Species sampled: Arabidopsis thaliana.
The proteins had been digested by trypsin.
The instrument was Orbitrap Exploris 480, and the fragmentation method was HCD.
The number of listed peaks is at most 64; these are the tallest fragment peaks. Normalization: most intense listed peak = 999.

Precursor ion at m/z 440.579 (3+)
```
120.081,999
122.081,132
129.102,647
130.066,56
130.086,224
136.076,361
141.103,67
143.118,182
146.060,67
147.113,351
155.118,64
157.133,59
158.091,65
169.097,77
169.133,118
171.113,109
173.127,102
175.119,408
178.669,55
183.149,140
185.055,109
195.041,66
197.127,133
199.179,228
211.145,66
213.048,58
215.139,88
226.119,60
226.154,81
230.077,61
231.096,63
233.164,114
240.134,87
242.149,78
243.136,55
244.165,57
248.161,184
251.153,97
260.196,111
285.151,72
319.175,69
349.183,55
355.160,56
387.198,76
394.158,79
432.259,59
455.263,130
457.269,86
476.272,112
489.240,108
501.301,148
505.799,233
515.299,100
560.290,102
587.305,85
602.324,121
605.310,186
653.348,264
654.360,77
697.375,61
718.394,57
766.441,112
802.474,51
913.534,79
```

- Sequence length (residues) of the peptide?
  It has 12 residues.

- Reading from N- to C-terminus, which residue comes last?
  K, that is, lysine.

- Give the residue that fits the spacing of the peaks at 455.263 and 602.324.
  Observed 147.061, residue mass 147.068, matched to phenylalanine (F).

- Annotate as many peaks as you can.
  120.081 immonium F; 129.102 y(1)-H2O+; 130.086 y(1)-NH3+; 147.113 y(1)+; 240.134 int APA; 248.161 y(2)+; 455.263 b(5)+; 476.272 y(4)+; 587.305 b(11)++; 602.324 b(6)+; 605.310 y(5)+; 718.394 y(6)+

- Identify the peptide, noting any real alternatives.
  KSAPAFIELDTK, probability 99%

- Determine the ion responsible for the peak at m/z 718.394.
  The peak at m/z 718.394 is assigned to y(6)+, which represents the last 6 residues (IELDTK), charge 1+.